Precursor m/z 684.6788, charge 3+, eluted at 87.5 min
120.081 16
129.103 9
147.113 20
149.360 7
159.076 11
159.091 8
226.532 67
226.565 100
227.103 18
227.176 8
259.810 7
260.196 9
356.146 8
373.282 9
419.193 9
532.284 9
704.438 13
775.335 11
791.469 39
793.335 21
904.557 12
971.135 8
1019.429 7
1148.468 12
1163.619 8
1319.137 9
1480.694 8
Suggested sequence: GEDKEFSPEEISSMILLK
How sure: 90%
Elemental formula: C90H146N20O32S
Monoisotopic mass: 2051.0133 Da
Mass error: +0.6 ppm
Bonds covered: 8 of 17
From protein: Transcriptional coregulator SSA1 (FOMPIDRAFT_1021155, S8ET35)
Location: 108-125
Observed mass: 2051.015 Da
Residues whose order the peaks leave open: G1-S7, P8-E9, S13-I15
What each peak is: y7 (791.47) | b7 (793.34) | y1 (147.11) | imm F (120.08) | y6 (704.44) | b10 (1148.47) | y8 (904.56) | a2 (159.08) | ISSM internal (419.19) | y3 (373.28) | y1-H2O (129.10) | y2 (260.20) | PEE internal (356.15) | b9 (1019.43)

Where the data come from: Taxonomy: Fomitopsis pinicola. The digest was prepared with trypsin. What were the spectra measured on? Orbitrap Exploris 480.